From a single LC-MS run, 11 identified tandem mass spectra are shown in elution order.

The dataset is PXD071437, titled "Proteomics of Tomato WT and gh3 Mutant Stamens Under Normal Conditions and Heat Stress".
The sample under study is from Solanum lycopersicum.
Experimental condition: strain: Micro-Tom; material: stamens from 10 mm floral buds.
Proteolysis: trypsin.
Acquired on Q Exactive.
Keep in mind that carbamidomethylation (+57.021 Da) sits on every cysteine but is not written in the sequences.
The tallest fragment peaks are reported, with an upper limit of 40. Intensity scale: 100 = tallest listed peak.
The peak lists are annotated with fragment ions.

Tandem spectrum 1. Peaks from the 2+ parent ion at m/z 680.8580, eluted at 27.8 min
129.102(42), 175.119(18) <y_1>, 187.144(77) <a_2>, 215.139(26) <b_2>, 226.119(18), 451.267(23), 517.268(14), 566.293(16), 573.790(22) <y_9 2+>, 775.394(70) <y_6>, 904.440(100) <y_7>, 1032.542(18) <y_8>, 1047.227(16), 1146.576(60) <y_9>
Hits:
#1 TLNKEQEETLR	very strong, 99%
Modifications: none

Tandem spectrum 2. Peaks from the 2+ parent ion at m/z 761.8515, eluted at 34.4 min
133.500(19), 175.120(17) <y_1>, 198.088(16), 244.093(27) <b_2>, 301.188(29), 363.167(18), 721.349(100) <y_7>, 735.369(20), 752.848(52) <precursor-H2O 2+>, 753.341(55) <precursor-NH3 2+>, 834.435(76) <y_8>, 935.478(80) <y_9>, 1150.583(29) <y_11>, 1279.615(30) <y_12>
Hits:
#1 QDESQTISSASVDR	strong, 90%
Modifications: none

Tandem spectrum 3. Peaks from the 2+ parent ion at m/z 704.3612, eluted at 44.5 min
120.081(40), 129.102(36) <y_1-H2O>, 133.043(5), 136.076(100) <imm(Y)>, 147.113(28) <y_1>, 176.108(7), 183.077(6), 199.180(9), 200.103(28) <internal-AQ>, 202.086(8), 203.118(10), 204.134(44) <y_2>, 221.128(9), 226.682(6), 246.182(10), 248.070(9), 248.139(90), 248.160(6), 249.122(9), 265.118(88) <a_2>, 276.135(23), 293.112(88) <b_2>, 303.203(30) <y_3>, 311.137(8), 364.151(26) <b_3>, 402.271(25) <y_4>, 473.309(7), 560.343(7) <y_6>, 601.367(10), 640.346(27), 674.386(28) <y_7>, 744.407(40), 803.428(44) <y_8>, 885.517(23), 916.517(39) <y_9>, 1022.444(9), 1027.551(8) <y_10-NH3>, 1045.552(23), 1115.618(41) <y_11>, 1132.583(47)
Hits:
#1 YEAQLENGTVVGK	very strong, 99%
Modifications: none

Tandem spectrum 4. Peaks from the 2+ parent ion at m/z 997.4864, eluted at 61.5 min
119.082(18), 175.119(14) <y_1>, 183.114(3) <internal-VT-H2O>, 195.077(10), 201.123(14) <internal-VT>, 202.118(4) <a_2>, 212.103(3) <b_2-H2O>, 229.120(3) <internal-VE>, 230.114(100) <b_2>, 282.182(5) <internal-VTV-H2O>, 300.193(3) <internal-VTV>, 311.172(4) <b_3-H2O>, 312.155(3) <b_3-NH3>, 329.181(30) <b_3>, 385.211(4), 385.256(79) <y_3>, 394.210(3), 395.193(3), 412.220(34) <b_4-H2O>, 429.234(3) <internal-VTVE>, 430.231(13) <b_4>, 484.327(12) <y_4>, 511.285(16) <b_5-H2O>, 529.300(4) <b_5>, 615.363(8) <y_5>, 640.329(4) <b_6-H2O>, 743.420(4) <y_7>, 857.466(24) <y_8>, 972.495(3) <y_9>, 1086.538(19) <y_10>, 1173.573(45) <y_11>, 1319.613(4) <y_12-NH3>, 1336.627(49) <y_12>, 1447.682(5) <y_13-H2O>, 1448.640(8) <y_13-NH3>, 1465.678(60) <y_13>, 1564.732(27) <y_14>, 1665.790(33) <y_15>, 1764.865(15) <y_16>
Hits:
#1 TQVTVEYSNDNGAMVPIR	very strong, 99%
Modifications: none

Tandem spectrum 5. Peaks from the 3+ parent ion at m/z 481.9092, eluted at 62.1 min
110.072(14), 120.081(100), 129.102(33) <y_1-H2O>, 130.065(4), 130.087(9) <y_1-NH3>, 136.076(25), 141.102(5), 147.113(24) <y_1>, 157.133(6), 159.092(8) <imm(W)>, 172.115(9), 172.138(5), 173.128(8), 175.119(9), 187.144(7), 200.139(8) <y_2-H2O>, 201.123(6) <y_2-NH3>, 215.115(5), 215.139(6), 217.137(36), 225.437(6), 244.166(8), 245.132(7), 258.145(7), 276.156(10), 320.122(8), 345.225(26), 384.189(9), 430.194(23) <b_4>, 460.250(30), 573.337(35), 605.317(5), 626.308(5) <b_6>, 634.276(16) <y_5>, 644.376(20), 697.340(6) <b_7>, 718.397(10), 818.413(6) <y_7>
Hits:
#1 KGEDPVALWDDAK	strong, 90%
Modifications: none

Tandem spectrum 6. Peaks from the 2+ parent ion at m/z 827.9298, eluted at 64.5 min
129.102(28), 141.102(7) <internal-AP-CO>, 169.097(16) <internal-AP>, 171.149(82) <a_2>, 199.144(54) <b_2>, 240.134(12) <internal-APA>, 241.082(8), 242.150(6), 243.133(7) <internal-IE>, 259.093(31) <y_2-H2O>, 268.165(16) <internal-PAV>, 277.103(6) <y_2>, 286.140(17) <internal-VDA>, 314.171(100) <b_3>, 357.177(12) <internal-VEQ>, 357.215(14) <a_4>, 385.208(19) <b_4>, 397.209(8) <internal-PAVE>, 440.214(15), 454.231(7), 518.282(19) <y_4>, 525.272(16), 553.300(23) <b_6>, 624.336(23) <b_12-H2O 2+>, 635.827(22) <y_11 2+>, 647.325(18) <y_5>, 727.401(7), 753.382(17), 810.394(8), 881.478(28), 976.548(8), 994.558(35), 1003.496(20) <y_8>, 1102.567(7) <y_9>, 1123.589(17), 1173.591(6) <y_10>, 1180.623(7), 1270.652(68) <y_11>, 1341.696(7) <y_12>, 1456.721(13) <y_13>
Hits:
#1 VVDAPAVEQVEKIEE	very strong, 99%
Modifications: none

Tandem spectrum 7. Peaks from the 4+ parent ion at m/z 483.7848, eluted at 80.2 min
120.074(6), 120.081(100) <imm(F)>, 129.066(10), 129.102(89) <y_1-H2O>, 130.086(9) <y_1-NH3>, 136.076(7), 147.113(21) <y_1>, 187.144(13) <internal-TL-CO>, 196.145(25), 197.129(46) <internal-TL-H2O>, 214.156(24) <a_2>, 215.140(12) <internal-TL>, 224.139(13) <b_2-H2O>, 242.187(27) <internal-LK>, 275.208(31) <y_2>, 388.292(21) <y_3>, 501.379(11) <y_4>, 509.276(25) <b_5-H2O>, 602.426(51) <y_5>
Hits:
#1 QILGDLNKDSFVTLLKK	strong, 90%
Modifications: none

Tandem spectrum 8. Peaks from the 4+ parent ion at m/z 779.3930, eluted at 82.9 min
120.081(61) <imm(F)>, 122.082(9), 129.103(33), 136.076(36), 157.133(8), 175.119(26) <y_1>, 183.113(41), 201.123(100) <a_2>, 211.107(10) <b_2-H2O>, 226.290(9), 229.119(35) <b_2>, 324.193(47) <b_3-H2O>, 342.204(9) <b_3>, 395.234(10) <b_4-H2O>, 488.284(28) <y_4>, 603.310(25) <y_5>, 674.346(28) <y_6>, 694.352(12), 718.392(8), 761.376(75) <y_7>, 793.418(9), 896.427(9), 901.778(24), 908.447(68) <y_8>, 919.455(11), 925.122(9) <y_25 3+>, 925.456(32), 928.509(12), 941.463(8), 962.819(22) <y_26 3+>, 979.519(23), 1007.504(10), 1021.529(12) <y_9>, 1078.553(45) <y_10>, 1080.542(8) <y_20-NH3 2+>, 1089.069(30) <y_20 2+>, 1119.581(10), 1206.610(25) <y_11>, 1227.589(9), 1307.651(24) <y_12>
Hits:
#1 EVLALCDHPSILDKSETQGLFSADAIER	strong, 90%
Modifications: only the fixed ones

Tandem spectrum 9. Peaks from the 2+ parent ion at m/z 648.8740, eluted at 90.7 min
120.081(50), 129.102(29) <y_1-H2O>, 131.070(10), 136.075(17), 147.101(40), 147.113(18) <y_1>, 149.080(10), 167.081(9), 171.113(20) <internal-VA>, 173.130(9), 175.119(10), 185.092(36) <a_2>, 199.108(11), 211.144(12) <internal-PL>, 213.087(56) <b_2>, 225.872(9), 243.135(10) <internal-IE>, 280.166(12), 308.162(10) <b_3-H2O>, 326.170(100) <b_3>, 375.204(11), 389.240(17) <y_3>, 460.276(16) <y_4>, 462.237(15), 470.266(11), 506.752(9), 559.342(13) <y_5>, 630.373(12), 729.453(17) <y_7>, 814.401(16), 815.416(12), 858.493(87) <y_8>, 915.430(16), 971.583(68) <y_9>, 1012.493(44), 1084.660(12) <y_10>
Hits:
#1 DPLIEVAVALEK	very strong, 99%
Modifications: none

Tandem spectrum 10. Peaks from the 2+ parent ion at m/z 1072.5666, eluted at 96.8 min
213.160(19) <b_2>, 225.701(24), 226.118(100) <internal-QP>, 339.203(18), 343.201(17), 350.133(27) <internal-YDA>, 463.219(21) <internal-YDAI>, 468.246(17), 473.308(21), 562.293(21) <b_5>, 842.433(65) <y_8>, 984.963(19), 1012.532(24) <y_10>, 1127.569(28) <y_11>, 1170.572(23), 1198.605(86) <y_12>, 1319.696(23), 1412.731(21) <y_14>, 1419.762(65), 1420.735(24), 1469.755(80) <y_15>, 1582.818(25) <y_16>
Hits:
#1 IVYDAIGTLADAVGGELNQPK	strong, 90%
Modifications: none

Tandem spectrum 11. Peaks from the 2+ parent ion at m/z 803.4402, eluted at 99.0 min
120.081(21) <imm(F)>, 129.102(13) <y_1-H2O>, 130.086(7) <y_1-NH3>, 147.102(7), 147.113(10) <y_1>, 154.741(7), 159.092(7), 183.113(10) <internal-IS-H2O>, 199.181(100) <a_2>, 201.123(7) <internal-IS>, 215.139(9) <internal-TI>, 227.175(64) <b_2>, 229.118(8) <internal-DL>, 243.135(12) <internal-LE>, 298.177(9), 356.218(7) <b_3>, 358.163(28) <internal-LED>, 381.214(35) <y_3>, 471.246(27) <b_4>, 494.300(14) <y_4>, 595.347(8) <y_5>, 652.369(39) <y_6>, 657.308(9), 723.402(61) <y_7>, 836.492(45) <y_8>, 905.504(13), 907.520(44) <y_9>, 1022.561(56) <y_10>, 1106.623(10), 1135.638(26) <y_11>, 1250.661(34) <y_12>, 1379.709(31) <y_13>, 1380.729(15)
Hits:
#1 LLEDLDALAGTISFK	very strong, 99%
Modifications: none